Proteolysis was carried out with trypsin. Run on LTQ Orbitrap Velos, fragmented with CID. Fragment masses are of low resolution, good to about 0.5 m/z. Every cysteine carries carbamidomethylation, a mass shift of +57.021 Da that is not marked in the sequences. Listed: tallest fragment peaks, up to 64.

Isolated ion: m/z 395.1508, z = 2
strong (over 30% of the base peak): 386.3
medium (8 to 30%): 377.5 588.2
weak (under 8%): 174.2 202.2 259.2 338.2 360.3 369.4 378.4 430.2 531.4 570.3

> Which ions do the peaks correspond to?
y4 = 430.2, y5 = 531.4, y6 = 588.2, b2 = 202.2, b3 = 259.2, b4 = 360.3, precursor-H2O++ = 386.3

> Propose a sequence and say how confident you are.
{"NSGTGCGH": "99%"}

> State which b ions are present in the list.
b2, b3 and b4.

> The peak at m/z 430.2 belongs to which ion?
m/z 430.2 = y4; the last 4 residues (GCGH), charge 1+.